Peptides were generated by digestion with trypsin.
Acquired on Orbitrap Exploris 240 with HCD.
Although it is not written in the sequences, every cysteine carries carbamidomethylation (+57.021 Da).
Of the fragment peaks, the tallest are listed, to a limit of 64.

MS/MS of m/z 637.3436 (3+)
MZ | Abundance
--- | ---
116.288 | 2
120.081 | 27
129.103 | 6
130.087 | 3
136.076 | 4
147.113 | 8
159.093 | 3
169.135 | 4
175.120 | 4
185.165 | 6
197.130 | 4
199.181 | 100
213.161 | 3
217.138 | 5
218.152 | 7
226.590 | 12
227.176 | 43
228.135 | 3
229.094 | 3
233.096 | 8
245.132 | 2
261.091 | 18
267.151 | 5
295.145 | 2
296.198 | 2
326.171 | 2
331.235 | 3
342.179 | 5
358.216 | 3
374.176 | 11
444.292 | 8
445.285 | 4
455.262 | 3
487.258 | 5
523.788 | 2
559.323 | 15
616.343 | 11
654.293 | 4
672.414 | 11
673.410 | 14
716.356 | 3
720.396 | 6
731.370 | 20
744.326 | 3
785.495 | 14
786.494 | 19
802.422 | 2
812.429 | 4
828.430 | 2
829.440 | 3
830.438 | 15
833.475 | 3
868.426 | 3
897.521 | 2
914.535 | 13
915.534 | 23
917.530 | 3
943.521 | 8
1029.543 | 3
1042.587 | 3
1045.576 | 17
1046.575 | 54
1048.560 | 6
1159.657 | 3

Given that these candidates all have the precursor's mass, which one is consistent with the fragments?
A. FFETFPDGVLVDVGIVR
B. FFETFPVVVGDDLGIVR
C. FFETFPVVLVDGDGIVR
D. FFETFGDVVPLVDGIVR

C, peptide FFETFPVVLVDGDGIVR. Matched b and y ions by option: 3 for A, 7 for B, 10 for C and 4 for D.

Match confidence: very strong, 99%
Peak assignments: 120.081 F immonium, 175.120 y1, 267.151 a2, 295.145 b2, 296.198 int PVV, 444.292 y4, 559.323 y5, 616.343 y6, 654.293 b5-H2O, 731.370 y7, 812.429 y8-H2O, 830.438 y8, 868.426 b7, 943.521 y9, 1042.587 y10